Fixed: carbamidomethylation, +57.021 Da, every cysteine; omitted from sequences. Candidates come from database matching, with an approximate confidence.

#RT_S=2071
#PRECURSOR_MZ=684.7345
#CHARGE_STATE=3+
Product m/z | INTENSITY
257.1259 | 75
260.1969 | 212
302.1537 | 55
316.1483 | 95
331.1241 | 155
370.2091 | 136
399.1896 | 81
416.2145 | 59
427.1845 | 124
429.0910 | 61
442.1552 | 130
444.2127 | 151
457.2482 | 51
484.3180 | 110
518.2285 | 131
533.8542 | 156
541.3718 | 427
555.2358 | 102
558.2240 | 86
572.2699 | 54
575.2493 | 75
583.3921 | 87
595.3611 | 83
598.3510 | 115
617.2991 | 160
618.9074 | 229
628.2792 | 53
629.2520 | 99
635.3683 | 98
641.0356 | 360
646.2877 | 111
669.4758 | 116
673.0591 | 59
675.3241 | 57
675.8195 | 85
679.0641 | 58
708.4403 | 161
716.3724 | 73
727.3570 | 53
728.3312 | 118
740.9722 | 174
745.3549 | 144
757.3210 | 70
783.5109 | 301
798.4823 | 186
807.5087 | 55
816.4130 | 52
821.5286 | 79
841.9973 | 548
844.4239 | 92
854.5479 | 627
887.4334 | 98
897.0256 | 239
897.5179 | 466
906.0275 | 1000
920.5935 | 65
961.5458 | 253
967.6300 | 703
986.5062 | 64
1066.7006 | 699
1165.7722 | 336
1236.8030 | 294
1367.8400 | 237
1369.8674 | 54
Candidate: LQQSDIMAVVLANKPAIIK
Certainty: very high
Molecular formula: C92H162N24O26S | Cleavages seen: 14 of 18 | Protein: Adventurous gliding motility protein AgmX (agmX, Q1D2V2) | Protein positions: 584-602 | Species: Myxococcus xanthus | Measured neutral mass: 2051.182 Da | Residues whose order the peaks leave open: L1-Q2, P15-I17, I18-K19
Assignments: 257.1259 = internal QQ; 260.1969 = y2; 302.1537 = internal MAV; 316.1483 = internal SDI; 331.1241 = internal QSD; 370.2091 = b3; 444.2127 = internal QSDI; 457.2482 = b4; 484.3180 = y9²⁺; 533.8542 = y10²⁺; 541.3718 = y5; 555.2358 = b5-NH3; 572.2699 = b5; 583.3921 = y11²⁺; 618.9074 = y12²⁺; 669.4758 = y6; 679.0641 = prec-NH3³⁺; 740.9722 = y14²⁺; 783.5109 = y7; 798.4823 = y15²⁺; 841.9973 = y16²⁺; 854.5479 = y8; 887.4334 = b8; 897.0256 = y17-H2O²⁺; 897.5179 = y17-NH3²⁺; 906.0275 = y17²⁺; 961.5458 = y18-NH3²⁺; 967.6300 = y9; 986.5062 = b9; 1066.7006 = y10; 1165.7722 = y11; 1236.8030 = y12; 1367.8400 = y13

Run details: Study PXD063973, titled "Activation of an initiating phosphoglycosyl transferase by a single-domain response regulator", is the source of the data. Species of origin: Myxococcus xanthus DK 1622. The sample: strain: DK1622 background; material: cells. Protein cleavage by trypsin. Instrument: Orbitrap Exploris 480 (fragmentation by HCD).